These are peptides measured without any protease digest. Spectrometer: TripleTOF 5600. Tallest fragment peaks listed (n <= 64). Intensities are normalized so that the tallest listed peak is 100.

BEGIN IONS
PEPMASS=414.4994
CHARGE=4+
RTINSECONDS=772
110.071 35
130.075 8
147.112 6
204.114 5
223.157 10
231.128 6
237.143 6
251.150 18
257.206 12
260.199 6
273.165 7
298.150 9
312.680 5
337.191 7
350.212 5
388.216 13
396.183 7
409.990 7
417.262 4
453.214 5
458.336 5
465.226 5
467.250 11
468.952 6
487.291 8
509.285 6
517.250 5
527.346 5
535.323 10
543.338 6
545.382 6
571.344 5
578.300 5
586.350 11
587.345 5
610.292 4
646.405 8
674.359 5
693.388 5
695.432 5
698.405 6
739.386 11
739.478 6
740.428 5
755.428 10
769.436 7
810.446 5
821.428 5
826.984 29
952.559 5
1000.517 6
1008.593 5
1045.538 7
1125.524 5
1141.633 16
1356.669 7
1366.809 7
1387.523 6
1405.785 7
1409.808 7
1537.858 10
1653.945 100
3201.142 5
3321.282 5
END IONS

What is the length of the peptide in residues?
Residues: 15.

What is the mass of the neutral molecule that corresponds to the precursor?
1653.968 Da, the result of (m/z minus 1.00728) times 4.

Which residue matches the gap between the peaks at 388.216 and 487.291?
For a gap of 99.075, the match is valine (V), with residue mass 99.068.

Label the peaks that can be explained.
147.112 = y(1) +K; 260.199 = y(2) +I; 458.336 = y(4) +VV; 545.382 = y(5) +S; 646.405 = y(6) +T; 535.323 = y(10)++; 468.952 = y(13)+++ +HVV; 251.150 = b(2) +HL; 388.216 = b(3) +H; 130.075 = b(3)+++; 487.291 = b(4) +V; 586.350 = b(5) +V; 337.191 = b(9)+++; 698.405 = b(13)++; 527.346 = y(5)-H2O; 223.157 = a(2); 409.990 = prec-H2O++++; 110.071 = imm. H; 587.345 = b(5) 13C

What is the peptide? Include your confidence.
HLHVVHTGKTSVVIK
Probability correct: 99%

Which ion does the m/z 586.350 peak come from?
The ion observed at m/z 586.350 is b(5). It represents the first 5 residues (HLHVV), charge 1+.

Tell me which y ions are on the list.
y1, y2, y4, y5, y6, y10 and y13.

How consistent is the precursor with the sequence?
Calculation gives m/z 414.4992, hence an error of +0.4 ppm.